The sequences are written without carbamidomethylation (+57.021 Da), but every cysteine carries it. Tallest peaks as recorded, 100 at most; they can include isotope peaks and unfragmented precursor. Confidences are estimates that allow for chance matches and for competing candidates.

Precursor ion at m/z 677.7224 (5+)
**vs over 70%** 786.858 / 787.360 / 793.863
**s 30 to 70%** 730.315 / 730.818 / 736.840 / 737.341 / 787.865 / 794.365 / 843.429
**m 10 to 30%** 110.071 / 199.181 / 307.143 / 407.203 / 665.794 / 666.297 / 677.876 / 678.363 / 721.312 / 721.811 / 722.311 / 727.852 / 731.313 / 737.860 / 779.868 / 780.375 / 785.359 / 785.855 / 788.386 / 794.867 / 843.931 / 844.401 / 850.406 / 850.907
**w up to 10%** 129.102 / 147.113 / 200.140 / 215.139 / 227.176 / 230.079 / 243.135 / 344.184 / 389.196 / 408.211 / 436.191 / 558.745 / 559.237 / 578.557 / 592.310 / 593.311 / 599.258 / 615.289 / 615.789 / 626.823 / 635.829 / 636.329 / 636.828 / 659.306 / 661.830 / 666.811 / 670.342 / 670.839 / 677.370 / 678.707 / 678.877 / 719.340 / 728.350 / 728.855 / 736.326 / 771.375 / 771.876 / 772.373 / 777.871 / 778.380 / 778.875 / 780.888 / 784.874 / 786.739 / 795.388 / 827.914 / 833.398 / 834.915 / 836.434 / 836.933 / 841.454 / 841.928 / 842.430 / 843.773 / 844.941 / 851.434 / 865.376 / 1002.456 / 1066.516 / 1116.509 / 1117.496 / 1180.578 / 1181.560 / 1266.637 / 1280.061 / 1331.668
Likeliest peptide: [Acetyl]-LNHPVTHVDQSSDNIIIETLNHEHYECK
Estimated probability: 0.90
Modified residues: acetylation on the N-terminus
Molecular formula: C145H222N42O50S
Calculated monoisotopic mass: 3383.5841 Da
Precursor error: -2.5 ppm
From protein: Amine oxidase [flavin-containing] A (MAOA, P21397)
Position in protein: 240-267
Observed mass: 3383.576 Da
Peaks accounted for:
147.113,y1
307.143,y2
665.794,y10++
730.315,y11++
786.858,y12++
407.203,b3
736.840,b13++
793.863,b14++
850.406,b15++
129.102,y1-H2O
721.312,y11-H2O++
389.196,b3-H2O
199.181,II-CO internal
215.139,TL internal
227.176,II internal
230.079,DN internal
243.135,IE internal
344.184,IET internal
110.071,immonium H
666.297,y10++ M+1
721.811,y11-H2O++ M+1
722.311,y11-H2O++ M+2
730.818,y11++ M+1
731.313,y11++ M+2
737.341,b13++ M+1
787.360,y12++ M+1
787.865,y12++ M+2
794.365,b14++ M+1
794.867,b14++ M+2
850.907,b15++ M+1

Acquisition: The origin of the sample is Homo sapiens. The proteins were cleaved with trypsin. MS/MS fragmentation: HCD.